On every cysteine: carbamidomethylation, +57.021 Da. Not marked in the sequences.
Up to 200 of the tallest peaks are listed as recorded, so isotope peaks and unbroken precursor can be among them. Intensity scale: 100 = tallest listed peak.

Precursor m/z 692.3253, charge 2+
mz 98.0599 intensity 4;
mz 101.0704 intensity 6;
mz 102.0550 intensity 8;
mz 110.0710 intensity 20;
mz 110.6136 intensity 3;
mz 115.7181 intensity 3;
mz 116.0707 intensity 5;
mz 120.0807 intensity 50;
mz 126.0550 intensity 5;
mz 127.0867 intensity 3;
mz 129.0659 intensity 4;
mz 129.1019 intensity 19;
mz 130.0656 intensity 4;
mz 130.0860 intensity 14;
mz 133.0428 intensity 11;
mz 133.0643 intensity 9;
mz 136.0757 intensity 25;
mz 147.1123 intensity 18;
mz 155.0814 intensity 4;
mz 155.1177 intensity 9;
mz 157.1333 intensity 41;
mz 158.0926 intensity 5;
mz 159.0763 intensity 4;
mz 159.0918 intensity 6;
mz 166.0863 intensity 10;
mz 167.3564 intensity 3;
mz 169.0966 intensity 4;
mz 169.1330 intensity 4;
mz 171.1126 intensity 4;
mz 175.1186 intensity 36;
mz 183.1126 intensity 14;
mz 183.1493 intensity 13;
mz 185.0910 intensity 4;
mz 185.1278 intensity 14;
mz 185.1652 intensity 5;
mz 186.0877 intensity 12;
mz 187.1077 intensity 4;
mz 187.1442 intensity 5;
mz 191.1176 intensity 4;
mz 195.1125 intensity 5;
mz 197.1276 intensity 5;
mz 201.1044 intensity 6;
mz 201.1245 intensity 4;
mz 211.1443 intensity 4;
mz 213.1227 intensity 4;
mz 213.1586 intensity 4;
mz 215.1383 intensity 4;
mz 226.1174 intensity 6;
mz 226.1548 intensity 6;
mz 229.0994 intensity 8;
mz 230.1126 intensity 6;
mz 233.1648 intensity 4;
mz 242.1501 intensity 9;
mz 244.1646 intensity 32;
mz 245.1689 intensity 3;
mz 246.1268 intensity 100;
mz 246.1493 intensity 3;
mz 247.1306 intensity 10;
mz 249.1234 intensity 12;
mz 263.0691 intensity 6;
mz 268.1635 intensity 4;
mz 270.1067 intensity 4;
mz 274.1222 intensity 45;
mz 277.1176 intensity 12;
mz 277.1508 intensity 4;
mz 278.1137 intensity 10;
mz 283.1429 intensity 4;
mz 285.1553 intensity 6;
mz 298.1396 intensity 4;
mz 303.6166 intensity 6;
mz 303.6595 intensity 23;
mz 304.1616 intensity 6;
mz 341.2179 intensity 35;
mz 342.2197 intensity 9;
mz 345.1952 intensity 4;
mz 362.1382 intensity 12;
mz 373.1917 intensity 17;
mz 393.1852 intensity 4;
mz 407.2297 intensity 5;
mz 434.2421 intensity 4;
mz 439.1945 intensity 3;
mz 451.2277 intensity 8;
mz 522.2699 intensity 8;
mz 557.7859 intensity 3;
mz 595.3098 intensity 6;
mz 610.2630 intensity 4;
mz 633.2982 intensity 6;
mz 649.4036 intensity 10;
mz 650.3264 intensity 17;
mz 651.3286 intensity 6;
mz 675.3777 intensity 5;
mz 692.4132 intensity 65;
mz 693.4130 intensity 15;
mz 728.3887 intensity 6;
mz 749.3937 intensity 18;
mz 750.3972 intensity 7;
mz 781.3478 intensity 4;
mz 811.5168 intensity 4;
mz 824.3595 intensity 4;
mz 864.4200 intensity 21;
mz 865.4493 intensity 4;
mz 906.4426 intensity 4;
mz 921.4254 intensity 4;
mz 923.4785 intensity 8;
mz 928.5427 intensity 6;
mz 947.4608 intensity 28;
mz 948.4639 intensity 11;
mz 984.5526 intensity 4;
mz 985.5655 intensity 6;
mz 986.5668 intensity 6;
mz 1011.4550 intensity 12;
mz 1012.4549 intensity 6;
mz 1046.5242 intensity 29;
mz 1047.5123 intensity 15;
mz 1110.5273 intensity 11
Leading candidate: CLVM(ox)DVQAFER
ID confidence: very high
PTMs: oxidation on M4 | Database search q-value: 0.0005 | Neutral mass: 1382.636 Da | Order not fixed by the main ion series: C1-L2, F9-E10
Identified fragments: 101.07 imm Q, 102.06 imm E, 120.08 imm F, 133.04 a1, 158.09 y1-NH3, 175.12 y1, 246.13 a2, 247.13 a2 isotope, 274.12 b2, 345.20 a3, 362.14 VM(ox)D internal, 373.19 b3, 451.23 y3, 522.27 y4, 633.30 y5-NH3, 650.33 y5, 651.33 y5 isotope, 749.39 y6, 750.40 y6 isotope, 864.42 y7, 947.46 y8-CH4SO, 948.46 y8-CH4SO isotope, 1011.46 y8, 1012.45 y8 isotope, 1046.52 y9-CH4SO, 1110.53 y9

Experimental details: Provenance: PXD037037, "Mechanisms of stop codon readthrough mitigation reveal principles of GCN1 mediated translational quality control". Species in the dataset: Caenorhabditis elegans and Homo sapiens. Enzymatic digestion was performed using trypsin. For these measurements the instrument was Q Exactive HF and fragmentation was done by HCD.